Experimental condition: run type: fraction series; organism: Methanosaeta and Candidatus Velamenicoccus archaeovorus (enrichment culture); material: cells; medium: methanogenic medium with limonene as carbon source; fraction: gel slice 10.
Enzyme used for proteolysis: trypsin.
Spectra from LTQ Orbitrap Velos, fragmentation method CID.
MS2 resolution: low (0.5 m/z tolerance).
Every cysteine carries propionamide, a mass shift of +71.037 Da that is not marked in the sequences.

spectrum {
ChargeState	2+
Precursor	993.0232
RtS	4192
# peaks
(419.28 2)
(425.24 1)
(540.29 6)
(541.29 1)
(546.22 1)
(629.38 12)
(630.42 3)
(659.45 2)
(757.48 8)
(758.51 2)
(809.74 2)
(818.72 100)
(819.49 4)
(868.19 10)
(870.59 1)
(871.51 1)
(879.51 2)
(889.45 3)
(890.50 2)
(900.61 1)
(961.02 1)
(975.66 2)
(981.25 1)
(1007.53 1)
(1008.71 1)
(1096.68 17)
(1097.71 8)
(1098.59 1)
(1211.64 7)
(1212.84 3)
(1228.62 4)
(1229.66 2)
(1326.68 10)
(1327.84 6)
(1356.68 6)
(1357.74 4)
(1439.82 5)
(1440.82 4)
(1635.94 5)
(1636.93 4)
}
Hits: {"SYVPVIDDPEIQPIMLR": 0.99}
Calculated mass: 1984.0339 Da; Backbone bonds with an ion: 9 of 16; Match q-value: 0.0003; Residues the ladder does not order: S1-Y2, P4-V5, P9-E10, P13-R17
Peak identities: 629.38 y5, 630.42 y5 isotope, 757.48 y6, 758.51 y6 isotope, 818.72 y14++, 868.19 y15++, 870.59 y7, 889.45 b8, 890.50 b8 isotope, 1096.68 y9, 1097.71 y9 isotope, 1211.64 y10, 1228.62 b11, 1229.66 b11 isotope, 1326.68 y11, 1327.84 y11 isotope, 1356.68 b12, 1357.74 b12 isotope, 1439.82 y12, 1440.82 y12 isotope, 1635.94 y14, 1636.93 y14 isotope